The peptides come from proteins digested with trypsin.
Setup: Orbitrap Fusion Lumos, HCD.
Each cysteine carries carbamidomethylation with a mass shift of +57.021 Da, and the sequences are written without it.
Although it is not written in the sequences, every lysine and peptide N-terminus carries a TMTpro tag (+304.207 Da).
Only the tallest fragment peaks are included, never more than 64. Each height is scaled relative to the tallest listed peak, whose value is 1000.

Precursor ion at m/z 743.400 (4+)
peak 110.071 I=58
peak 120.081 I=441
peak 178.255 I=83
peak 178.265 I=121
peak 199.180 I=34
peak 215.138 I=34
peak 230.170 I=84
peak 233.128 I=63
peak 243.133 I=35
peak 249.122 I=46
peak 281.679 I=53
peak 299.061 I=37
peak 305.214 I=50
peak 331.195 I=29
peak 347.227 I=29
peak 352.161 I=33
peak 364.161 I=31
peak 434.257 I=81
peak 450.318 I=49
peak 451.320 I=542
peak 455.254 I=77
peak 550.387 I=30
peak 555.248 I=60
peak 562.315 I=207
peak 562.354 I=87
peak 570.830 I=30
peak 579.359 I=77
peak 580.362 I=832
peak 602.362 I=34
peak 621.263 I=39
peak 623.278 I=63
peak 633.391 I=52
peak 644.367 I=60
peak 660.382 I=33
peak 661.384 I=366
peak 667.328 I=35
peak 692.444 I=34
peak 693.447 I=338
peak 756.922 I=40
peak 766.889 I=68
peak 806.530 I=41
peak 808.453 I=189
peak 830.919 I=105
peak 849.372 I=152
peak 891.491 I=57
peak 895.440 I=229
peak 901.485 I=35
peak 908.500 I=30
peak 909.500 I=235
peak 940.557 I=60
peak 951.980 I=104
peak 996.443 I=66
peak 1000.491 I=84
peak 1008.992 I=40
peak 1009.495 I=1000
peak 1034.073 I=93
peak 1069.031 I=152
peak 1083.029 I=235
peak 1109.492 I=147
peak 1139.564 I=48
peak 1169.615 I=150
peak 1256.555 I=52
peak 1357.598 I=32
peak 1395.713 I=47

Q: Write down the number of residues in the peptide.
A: The peptide has 19 residues.

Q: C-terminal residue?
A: That is lysine (K).

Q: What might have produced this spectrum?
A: EQVFTPYPEHQELDFLIEK
Confidence: 99%

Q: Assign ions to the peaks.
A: y1 +K 451.320; y2 +E 580.362; y3 +I 693.447; y3++ 347.227; y4 +L 806.530; y12++ 901.485; b1 +E 434.257; b2 +Q 562.315; b3 +V 661.384; b4 +F 808.453; b5 +T 909.500; b7 +PY 1169.615; b9 +PE 1395.713; b10++ +H 766.889; b11++ +Q 830.919; b12++ +E 895.440; b13++ +L 951.980; b14++ +D 1009.495; b15++ +F 1083.029; b16++ +L 1139.564; y2-H2O 562.354; y2-H2O++ 281.679; b5-H2O 891.491; b14-H2O++ 1000.491; a3 633.391; int(EL-CO) 215.138; int(EL) 243.133; int(FT) 249.122; int(PEH) 364.161; int(PEHQE) 621.263; Imm-H 110.071; Imm-F 120.081; whole tag 305.214

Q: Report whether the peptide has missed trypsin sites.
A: None present.

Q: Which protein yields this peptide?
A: FAST kinase domain-containing protein 4 (Tbrg4, Q91YM4), residues 58 to 76.